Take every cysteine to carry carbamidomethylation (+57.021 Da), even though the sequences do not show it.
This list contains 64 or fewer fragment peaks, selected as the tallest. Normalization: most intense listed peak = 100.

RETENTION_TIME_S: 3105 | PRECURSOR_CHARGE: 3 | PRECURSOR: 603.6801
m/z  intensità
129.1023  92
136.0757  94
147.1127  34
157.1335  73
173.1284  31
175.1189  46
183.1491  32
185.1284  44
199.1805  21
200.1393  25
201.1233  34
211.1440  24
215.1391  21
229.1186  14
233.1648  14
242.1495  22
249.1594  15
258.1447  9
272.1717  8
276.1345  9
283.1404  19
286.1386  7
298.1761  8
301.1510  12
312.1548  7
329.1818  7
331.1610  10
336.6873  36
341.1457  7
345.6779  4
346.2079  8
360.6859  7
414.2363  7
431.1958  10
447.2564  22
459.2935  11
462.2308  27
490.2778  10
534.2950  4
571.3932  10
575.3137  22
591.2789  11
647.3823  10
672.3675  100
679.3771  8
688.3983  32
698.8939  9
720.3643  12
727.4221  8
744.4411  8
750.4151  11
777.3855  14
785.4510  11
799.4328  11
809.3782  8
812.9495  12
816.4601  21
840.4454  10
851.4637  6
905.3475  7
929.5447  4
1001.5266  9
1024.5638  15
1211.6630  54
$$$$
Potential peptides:
#1 ALIDGKPLSELPLSAER (0.90)
Modified residues: none; Error: +7.8 ppm; Intensity explained: 38%; Backbone bonds with an ion: 9 of 16; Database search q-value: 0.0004; Precursor neutral mass: 1808.018 Da; Order not fixed by the main ion series: A1-L2, I3-D4, G5-K6, P7-L8, S9-E10, S14-E16
Peaks accounted for: 672.3675 = y6 | 157.1335 = a2 | 1211.6630 = y11 | 175.1189 = y1 | 185.1284 = b2 | 336.6873 = y6^2 | 462.2308 = y4 | 575.3137 = y5 | 1024.5638 = b10 | 301.1510 = DGK internal | 812.9495 = y15^2 | 785.4510 = y7 | 1001.5266 = y9 | 698.8939 = y13^2 | 298.1761 = PLS internal | 286.1386 = IDG internal | 414.2363 = IDGK internal

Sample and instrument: Digestion was done with trypsin. These spectra were measured on Q Exactive HF.